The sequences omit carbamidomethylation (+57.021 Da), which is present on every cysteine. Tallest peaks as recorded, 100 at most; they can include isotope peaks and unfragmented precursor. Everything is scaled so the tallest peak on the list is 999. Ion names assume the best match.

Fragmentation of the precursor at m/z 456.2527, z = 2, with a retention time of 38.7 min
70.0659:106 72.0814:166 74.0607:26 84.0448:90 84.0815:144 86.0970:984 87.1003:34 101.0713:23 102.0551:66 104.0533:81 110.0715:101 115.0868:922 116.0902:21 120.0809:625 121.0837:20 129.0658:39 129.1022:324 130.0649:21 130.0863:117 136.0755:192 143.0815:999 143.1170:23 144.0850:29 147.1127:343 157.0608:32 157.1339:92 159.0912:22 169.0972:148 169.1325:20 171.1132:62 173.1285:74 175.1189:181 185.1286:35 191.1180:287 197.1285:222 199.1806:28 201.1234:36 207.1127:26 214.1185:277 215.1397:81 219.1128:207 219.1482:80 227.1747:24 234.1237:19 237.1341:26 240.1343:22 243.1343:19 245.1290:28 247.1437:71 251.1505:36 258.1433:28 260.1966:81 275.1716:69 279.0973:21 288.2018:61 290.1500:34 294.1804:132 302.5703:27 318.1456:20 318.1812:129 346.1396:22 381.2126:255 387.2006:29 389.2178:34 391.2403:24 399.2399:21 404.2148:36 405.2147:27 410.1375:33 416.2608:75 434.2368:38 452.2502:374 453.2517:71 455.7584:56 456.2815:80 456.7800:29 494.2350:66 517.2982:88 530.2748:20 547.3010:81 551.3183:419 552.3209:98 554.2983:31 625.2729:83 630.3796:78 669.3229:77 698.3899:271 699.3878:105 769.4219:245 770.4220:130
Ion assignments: 72.08 (immonium V), 84.08 (immonium K-NH3), 115.09 (a2), 116.09 (a2+i), 120.08 (immonium F), 121.08 (immonium F+i), 129.10 (y1-H2O), 130.09 (y1-NH3), 143.08 (b2), 143.12 (int VA-CO), 144.09 (b2+i), 147.11 (y1), 171.11 (int VA), 191.12 (int AF-CO), 214.12 (b3), 219.11 (int AF), 219.15 (int FV-CO), 240.13 (int VAS-H2O), 247.14 (int FV), 258.14 (int VAS), 290.15 (int AAF), 294.18 (y2), 318.18 (int AFV), 381.21 (y3), 389.22 (int AAFV), 405.21 (int FVAS), 434.24 (y4-H2O), 452.25 (y4), 453.25 (y4+i), 551.32 (y5), 552.32 (y5+i), 698.39 (y6), 699.39 (y6+i), 769.42 (y7), 770.42 (y7+i)
Best match: AAAFVASFK
Chance of being right: 0.99
Mass error: -0.4 ppm
Intensity explained: 63%
From protein: Branched-chain amino acid ABC transporter (FRAAL0725, Q0RSR2)
Location: 277-285
Taxon: Frankia alni
Observed mass: 910.491 Da
Residues whose order the peaks leave open: none

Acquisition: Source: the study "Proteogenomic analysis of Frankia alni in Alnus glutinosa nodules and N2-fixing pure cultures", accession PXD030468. The analysed material came from Frankia alni. Experimental condition: strain: ACN14a. Protein cleavage by trypsin. Spectra were acquired on Q Exactive HF.